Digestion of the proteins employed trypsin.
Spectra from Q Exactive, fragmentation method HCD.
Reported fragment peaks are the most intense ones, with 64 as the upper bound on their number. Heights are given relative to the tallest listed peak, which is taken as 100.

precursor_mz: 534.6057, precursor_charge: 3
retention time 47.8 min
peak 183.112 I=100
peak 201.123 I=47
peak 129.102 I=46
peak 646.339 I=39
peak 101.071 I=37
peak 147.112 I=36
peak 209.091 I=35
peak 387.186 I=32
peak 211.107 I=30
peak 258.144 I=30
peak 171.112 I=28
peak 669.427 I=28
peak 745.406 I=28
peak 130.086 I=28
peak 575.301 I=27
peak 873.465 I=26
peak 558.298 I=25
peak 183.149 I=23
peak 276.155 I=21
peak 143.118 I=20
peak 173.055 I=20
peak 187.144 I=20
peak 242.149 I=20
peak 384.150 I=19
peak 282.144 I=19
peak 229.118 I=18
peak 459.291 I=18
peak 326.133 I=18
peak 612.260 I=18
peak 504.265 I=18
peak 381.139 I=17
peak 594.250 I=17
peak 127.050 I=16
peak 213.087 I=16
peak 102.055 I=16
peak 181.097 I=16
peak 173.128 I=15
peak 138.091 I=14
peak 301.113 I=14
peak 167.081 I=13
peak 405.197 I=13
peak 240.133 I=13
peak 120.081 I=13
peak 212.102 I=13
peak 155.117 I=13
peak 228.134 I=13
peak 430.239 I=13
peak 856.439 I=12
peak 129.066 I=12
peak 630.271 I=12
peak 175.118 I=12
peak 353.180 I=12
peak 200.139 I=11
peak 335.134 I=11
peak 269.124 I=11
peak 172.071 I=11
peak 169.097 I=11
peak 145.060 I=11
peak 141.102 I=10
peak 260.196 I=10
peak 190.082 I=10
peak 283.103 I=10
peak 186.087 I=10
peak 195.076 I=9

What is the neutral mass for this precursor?
Mass (neutral) 1600.795 Da, computed as (m/z − 1.00728) × 3.

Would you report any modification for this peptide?
Nope.

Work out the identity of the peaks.
147.112,y1
276.155,y2
405.197,y3
504.265,y4
575.301,y5
646.339,y6
745.406,y7
873.465,y8
229.118,b2
630.271,b6
129.102,y1-H2O
130.086,y1-NH3
258.144,y2-H2O
387.186,y3-H2O
856.439,y8-NH3
211.107,b2-H2O
326.133,b3-H2O
612.260,b6-H2O
102.055,a1
201.123,a2
242.149,VAA internal
301.113,DGQ internal
101.071,immonium Q

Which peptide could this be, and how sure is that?
EVDGQTVQVAAVEEK
Probability correct: 0.99

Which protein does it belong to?
BMA-RSP-5 (bma-rsp-5, A0A0J9XY87), residues 254 to 268.

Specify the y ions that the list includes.
y1, y2, y3, y4, y5, y6, y7 and y8.

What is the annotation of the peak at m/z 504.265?
The ion at m/z 504.265 is y4, corresponding to the last 4 residues (VEEK), charge 1+.